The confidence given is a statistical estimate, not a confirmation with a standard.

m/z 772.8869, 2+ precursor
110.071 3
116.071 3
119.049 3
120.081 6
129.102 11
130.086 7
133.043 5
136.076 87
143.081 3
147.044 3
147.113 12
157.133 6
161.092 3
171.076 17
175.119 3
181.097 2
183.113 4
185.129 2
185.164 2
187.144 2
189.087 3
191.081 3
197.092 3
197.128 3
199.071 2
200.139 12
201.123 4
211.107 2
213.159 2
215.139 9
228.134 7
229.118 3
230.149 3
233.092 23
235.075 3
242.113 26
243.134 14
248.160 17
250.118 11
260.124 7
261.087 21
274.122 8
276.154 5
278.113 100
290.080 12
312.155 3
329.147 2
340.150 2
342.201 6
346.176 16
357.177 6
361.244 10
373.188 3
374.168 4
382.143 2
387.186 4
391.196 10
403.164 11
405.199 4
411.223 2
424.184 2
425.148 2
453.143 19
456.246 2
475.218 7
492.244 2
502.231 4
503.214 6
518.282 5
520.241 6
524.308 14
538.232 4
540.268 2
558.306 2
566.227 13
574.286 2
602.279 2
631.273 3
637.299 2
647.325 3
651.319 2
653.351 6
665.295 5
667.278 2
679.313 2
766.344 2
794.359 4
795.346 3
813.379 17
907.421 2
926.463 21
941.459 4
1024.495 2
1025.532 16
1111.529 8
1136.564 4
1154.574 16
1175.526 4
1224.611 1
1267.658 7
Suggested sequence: YNIEVLC[Carbamidomethyl]EYITK
Posterior probability: 99%
PTMs: carbamidomethylation on C7
Precursor error: +0.0 ppm
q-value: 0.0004
Precursor neutral mass: 1543.759 Da
Order taken from the database: Y1-N2
Annotation:
278.113	b2
136.076	imm. Y
261.087	b2-NH3
926.463	y7
453.143	int. C[Carbamidomethyl]EY
248.160	y2
813.379	y6
1025.532	y8
1154.574	y9
243.134	int. IE
524.308	y4
566.227	int. LC[Carbamidomethyl]EY
147.113	y1
290.080	int. C[Carbamidomethyl]E
200.139	int. NI-CO
403.164	int. LC[Carbamidomethyl]E
250.118	a2
129.102	y1-H2O
391.196	b3
361.244	y3
215.139	int. IT
274.122	int. LC[Carbamidomethyl]
228.134	int. NI
1267.658	y10
130.086	y1-NH3
653.351	y5
342.201	int. IEV
520.241	b4
357.177	int. NIE
503.214	b4-NH3
133.043	imm. C(cam)
374.168	b3-NH3
201.123	int. EV-CO
1136.564	y9-H2O
502.231	b4-H2O
230.149	y2-H2O
229.118	int. EV
373.188	b3-H2O
197.128	int. IT-H2O
185.164	int. VL-CO
602.279	b5-NH3
213.159	int. VL
456.246	int. NIEV
187.144	int. IT-CO
492.244	a4
211.107	int. EV-H2O

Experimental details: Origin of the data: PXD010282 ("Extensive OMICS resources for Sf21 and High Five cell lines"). The study covers Spodoptera frugiperda and Trichoplusia ni. Experimental condition: strain: Sf21; material: cells; extract: tryptic peptides, high pH reversed-phase prefractionated; method: MaxQuant Andromeda peak list, HCD FTMS. The protease here was trypsin. Peaks come from MaxQuant's processed lists, in which most multiply charged fragments are given as 1+.